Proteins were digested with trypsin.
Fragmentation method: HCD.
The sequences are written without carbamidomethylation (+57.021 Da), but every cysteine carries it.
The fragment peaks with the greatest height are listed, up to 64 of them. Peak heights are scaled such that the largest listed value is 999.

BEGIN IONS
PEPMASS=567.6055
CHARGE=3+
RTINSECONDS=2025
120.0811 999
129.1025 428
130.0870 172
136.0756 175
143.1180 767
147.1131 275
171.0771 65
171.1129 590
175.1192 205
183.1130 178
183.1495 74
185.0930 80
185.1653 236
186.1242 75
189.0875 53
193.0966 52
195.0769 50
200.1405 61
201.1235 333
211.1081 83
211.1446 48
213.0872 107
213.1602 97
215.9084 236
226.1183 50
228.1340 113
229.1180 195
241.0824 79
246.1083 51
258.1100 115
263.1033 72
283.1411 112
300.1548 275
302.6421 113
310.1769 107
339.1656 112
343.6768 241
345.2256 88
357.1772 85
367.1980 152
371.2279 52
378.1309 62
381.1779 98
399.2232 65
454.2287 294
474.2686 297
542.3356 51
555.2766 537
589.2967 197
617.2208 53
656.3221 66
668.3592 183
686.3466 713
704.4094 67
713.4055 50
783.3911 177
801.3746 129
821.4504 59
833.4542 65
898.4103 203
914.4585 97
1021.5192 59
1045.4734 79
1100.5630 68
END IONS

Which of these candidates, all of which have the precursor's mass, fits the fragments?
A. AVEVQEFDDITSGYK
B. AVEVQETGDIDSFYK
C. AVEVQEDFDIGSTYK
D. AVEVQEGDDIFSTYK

The answer is A.

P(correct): 0.99
What each peak is: F immonium 120.08, y1-18 129.10, y1-17 130.09, Y immonium 136.08, a2 143.12, y1 147.11, internal TS-18 171.08, b2 171.11, internal TS 189.09, internal VQ-28 200.14, internal VE-28 201.12, internal VE-18 211.11, internal VQ 228.13, internal VE 229.12, internal TSG 246.11, internal QE 258.11, internal FD 263.10, b3 300.15, y2 310.18, internal EVQ-18 339.17, internal EVQ 357.18, y3 367.20, a4 371.23, internal FDD 378.13, b4 399.22, y4 454.23, y5 555.28, b6 656.32, y6 668.36, y7 783.39, y8 898.41, y9 1045.47